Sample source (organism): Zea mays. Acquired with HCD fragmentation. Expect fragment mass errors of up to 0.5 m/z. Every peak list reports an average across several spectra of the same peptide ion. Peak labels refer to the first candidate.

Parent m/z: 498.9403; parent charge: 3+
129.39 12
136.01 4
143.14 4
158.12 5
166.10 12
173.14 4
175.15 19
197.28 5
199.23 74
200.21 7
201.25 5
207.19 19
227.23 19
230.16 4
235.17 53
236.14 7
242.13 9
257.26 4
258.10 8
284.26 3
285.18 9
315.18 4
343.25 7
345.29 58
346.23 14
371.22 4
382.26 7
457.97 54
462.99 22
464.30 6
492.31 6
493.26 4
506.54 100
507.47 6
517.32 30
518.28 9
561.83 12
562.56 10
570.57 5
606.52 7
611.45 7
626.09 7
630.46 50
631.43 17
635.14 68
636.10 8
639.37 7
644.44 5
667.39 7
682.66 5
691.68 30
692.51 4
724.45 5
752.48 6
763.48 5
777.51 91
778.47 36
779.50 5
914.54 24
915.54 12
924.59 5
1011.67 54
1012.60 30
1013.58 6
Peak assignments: 175.15 (y1 +R), 345.29 (y3 +GI), 173.14 (y3++), 517.32 (y5 +GD), 630.46 (y6 +L), 777.51 (y7 +F), 914.54 (y8 +H), 457.97 (y8++), 1011.67 (y9 +P), 506.54 (y9++), 606.52 (y11++ +AE), 635.14 (y12++ +G), 691.68 (y13++ +L), 227.23 (b2 +IL), 284.26 (b3 +G), 158.12 (y1-NH3), 561.83 (y10-H2O++), 199.23 (a2), 631.43 (y6 iso1), 778.47 (y7 iso1), 915.54 (y8 iso1), 1012.60 (y9 iso1)
Matches:
1. ILGAEPHFLGDGIR 0.99
Molecular formula: C68H107N19O19; Calculated monoisotopic mass: 1493.7991 Da; Matched intensity: 70%; Bond coverage: 10 of 13